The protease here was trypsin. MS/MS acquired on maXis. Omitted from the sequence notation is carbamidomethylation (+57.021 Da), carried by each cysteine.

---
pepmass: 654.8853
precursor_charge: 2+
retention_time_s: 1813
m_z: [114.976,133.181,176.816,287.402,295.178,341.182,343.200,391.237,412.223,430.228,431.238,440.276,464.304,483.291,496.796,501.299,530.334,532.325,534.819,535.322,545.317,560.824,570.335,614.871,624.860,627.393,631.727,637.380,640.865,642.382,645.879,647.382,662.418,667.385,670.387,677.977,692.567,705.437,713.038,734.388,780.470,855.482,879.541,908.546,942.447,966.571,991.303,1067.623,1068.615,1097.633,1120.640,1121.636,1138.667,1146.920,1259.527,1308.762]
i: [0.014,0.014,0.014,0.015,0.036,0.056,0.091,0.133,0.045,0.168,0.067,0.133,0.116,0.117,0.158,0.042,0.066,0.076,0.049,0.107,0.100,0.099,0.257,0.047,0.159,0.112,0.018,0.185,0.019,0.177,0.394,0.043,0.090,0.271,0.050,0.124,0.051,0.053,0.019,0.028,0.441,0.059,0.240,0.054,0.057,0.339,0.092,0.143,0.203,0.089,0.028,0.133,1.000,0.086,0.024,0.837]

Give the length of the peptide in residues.
Length: 12 residues.

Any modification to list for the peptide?
No modification to report.

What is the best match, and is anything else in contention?
- AVATSVLHLLER [99%]

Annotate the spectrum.
530.334 is y4, 667.385 is y5, 780.470 is y6, 879.541 is y7, 440.276 is y7^2, 966.571 is y8, 1067.623 is y9, 1138.667 is y10, 343.200 is b4, 430.228 is b5, 642.382 is b7, 1120.640 is y10-18, 1121.636 is y10-17, 560.824 is y10-18^2, 412.223 is b5-18, 645.879 is p-18^2, 1308.762 is p

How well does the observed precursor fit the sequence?
The deviation from the calculated m/z of 654.8853 is -0.1 ppm.

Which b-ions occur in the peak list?
b4, b5 and b7.

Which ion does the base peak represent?
Peak at m/z 1138.667, assigned y10: the last 10 residues (ATSVLHLLER), charge 1+.